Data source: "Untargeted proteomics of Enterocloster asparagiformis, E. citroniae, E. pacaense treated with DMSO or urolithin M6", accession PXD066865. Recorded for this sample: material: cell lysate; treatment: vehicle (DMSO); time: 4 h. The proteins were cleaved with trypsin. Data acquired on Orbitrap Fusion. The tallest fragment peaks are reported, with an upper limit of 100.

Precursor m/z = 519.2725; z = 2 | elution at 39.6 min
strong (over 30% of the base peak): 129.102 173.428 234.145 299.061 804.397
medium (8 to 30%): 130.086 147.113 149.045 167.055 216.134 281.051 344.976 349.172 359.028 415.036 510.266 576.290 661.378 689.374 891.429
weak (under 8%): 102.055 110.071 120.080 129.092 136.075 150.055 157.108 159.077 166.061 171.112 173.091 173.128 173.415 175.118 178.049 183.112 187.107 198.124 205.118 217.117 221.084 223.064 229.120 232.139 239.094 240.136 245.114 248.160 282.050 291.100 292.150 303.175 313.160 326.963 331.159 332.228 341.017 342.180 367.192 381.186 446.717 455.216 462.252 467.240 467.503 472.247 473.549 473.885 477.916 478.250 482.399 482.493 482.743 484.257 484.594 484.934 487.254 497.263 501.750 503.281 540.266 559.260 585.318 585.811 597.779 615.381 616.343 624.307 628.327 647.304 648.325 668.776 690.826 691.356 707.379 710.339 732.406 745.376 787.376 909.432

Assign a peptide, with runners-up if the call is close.
RGFTNIN(+0.98)SK (confidence 99%)

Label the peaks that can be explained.
120.08 -> imm. F, 129.10 -> y1-H2O, 130.09 -> y1-NH3, 147.11 -> y1, 216.13 -> y2-H2O, 217.12 -> y2-NH3, 229.12 -> IN(+0.98) internal, 234.15 -> y2, 331.16 -> y3-H2O, 349.17 -> y3, 462.25 -> b4, 510.27 -> p-H2O^2, 559.26 -> b5-NH3, 576.29 -> b5, 661.38 -> a6, 689.37 -> b6, 787.38 -> b7-NH3, 804.40 -> b7, 891.43 -> b8

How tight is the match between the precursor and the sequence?
The error is +0.3 ppm relative to the theoretical m/z of 519.2724.